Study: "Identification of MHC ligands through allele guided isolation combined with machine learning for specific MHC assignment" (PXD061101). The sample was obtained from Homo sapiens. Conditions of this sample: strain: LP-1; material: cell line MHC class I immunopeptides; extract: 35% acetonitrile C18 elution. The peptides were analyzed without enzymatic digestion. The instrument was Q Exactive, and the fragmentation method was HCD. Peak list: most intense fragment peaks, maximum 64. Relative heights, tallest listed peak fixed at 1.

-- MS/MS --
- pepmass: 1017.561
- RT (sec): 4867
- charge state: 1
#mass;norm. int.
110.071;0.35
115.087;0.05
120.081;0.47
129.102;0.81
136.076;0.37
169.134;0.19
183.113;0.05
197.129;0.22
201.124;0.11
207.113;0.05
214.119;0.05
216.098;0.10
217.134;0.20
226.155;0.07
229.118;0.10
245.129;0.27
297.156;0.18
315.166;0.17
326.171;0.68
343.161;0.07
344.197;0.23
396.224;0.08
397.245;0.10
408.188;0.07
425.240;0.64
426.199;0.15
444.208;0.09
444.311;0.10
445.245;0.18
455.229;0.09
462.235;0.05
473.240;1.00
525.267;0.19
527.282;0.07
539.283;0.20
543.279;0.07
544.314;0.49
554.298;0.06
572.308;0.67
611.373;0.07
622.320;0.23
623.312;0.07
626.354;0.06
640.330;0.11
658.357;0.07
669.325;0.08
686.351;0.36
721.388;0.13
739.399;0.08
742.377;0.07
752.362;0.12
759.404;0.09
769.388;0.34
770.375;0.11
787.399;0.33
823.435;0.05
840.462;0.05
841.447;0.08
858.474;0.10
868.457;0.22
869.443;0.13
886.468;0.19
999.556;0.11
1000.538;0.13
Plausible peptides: {"FPVEVNTVL": "very high"}
Modifications: none
Elemental formula: C48H76N10O14
Matched intensity: 71%
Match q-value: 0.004
Protein: Protein arginine N-methyltransferase 5 (PRMT5, O14744)
Location: 540-548
Measured neutral mass: 1016.554 Da
Peaks accounted for: imm(F) 120.081; internal-PV-28 169.134; internal-TV-18 183.113; internal-PV 197.129; internal-TV 201.124; internal-VN 214.119; internal-NT 216.098; a2 217.134; internal-VE 229.118; b2 245.129; internal-VNT-18 297.156; internal-VNT 315.166; internal-PVE 326.171; internal-EVN 343.161; b3 344.197; internal-PVEV 425.240; internal-EVNT 444.208; a4 445.245; b4-18 455.229; b4 473.240; internal-PVEVN 539.283; a5 544.314; b5-18 554.298; b5 572.308; internal-PVEVNT 640.330; a6 658.357; b6-17 669.325; b6 686.351; a7 759.404; b7-18 769.388; b7-17 770.375; b7 787.399; a8 858.474; b8-18 868.457; b8-17 869.443; b8 886.468; precursor-18 999.556; precursor-17 1000.538